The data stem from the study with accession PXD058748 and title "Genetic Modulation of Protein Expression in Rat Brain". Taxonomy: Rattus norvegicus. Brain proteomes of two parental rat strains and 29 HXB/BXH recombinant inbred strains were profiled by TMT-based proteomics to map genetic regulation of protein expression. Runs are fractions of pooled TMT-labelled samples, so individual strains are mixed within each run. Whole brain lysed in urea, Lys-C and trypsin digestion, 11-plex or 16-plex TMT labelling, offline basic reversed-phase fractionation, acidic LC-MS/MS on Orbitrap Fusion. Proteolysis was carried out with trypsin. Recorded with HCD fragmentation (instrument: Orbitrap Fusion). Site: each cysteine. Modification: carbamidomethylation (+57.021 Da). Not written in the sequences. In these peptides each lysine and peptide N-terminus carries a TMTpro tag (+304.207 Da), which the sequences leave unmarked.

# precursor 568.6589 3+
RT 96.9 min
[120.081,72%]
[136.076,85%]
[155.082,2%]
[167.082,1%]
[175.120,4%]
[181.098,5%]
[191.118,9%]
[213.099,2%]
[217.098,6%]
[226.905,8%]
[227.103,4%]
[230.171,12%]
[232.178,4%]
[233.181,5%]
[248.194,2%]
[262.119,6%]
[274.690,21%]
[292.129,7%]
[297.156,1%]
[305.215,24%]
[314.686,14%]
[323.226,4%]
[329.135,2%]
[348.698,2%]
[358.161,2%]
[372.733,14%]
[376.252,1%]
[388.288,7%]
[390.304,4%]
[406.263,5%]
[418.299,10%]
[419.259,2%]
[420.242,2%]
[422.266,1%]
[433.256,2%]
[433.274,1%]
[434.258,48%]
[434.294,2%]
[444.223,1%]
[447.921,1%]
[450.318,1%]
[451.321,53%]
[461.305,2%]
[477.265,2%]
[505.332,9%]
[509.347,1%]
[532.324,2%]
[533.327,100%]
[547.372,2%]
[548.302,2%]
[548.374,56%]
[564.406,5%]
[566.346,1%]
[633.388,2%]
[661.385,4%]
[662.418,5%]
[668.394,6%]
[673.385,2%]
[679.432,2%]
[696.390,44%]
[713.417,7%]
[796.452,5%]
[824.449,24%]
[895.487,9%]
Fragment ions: 451.321 = y1 +K, 548.374 = y2 +P, 274.690 = y2++, 662.418 = y3 +N, 434.258 = b1 +E, 533.327 = b2 +V, 696.390 = b3 +Y, 824.449 = b4 +Q, 895.487 = b5 +A, 434.294 = y1-NH3, 406.263 = a1, 505.332 = a2, 668.394 = a3, 796.452 = a4, 262.119 = internal FN, 292.129 = internal YQ, 120.081 = immonium F, 136.076 = immonium Y, 305.215 = whole tag
Candidates, best first: {"EVYQAFNPK": "very high, 99%"}
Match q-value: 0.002; Protein: Histone deacetylase 8 (Hdac8, B1WC68); Species: Rattus norvegicus; Precursor neutral mass: 1702.955 Da